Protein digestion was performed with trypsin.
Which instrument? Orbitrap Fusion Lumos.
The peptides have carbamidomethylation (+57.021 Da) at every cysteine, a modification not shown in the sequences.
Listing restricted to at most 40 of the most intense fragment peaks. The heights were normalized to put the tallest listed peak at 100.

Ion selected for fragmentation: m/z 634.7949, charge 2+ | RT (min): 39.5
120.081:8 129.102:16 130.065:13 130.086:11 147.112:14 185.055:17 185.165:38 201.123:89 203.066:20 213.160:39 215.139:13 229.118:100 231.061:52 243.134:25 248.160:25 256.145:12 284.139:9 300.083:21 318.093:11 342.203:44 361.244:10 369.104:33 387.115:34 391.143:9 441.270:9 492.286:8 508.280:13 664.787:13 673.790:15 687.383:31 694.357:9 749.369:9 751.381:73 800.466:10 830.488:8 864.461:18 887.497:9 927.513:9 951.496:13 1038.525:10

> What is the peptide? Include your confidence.
1) DDSSIGWM(+15.99)ITK (99%)

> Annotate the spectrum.
y6 = 751.381; b2 = 231.061; b4-H2O = 387.115; y6-CH4SO = 687.383; y2 = 248.160; b3-H2O = 300.083; a2 = 203.066; y7 = 864.461; y1-H2O = 129.102; y1 = 147.112; y4 = 508.280; y8 = 951.496; y1-NH3 = 130.086; b3 = 318.093; y7-CH4SO = 800.466; y9 = 1038.525; y3 = 361.244; internal GWM(+15.99) = 391.143; y8-CH4SO = 887.497; y5 = 694.357

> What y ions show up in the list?
y1, y2, y3, y4, y5, y6, y7, y8 and y9.

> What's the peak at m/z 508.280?
m/z 508.280: y4, the last 4 residues (MITK), charge 1+.

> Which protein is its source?
YD repeat-containing protein (Fjoh_3729, A5FDH8), residues 909 to 919 (shared; other genes: 1).